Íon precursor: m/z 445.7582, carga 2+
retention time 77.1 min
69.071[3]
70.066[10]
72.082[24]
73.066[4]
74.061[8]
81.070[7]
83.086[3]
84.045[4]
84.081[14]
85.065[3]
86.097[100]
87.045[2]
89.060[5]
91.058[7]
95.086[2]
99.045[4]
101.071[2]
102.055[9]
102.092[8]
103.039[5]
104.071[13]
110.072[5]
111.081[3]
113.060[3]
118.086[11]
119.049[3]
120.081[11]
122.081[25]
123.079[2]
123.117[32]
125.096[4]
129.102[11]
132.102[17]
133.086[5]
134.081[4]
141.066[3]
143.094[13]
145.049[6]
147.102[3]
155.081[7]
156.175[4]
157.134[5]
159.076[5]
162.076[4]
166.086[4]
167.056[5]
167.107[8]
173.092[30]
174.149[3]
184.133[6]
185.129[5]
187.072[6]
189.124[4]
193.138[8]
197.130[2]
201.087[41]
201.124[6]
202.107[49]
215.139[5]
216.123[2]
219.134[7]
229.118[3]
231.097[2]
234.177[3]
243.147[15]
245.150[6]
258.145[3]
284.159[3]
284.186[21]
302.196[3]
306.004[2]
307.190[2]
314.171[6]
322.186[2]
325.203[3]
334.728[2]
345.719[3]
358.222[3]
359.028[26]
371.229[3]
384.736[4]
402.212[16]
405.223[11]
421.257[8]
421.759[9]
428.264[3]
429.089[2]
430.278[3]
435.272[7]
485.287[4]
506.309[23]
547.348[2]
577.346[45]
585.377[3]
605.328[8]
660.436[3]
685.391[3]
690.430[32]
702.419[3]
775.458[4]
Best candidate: AEIAALRF (0.99)
Mods: none | Matched intensity: 35% | Cleavages seen: 6 of 7 | Precursor neutral mass: 889.502 Da | Residues whose order the peaks leave open: A1-E2
Matched peaks:
84.045 imm. E-H2O
86.097 imm. L/I
102.055 imm. E
120.081 imm. F
166.086 y1
173.092 a2
201.087 b2
314.171 b3
322.186 y2
345.719 y6²⁺
435.272 y3
506.309 y4
577.346 y5
690.430 y6

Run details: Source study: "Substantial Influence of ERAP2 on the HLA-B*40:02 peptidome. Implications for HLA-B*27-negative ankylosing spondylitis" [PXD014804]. The material is from Homo sapiens. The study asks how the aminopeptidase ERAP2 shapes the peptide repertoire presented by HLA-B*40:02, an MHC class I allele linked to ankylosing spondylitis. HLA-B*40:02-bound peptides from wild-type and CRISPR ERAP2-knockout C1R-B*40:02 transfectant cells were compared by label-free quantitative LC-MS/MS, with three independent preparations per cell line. Conditions of this sample: strain: HMy2.C1R transfected with HLA-B*40:02; material: B lymphoblastoid cells; extract: HLA class I-bound peptides (W6/32 immunoaffinity, acid elution). No protease step here; the peptides were measured undigested. Acquisition: HCD on Q Exactive.